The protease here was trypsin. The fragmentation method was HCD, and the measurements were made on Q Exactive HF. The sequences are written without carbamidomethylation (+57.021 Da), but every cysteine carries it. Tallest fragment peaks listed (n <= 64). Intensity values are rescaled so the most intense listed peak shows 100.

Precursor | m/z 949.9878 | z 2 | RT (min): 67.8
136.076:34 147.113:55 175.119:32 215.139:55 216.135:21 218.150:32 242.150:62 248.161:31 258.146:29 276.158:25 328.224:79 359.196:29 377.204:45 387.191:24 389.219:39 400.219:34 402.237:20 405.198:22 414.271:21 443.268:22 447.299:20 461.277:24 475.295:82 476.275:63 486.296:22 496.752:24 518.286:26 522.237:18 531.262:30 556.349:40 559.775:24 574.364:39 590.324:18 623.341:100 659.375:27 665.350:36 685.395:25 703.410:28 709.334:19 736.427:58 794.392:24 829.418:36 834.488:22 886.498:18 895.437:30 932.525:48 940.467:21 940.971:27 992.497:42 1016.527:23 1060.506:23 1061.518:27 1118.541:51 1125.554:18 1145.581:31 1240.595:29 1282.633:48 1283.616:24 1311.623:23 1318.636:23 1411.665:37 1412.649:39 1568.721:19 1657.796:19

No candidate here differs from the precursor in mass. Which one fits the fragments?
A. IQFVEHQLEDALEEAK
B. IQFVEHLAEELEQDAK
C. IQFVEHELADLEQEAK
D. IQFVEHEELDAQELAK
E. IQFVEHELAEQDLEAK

D
b and y ions matched in the spectrum: 9 for A, 9 for B, 10 for C, 15 for D and 10 for E.

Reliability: 0.99
Ion assignments: 147.113 (y1), 218.150 (y2), 242.150 (b2), 389.219 (b3), 659.375 (y6), 829.418 (y14++), 940.971 (precursor-H2O++), 1016.527 (y9), 1125.554 (b9), 1145.581 (y10), 1240.595 (b10), 1282.633 (y11), 1311.623 (b11), 1411.665 (y12), 1568.721 (b13), 1657.796 (y14)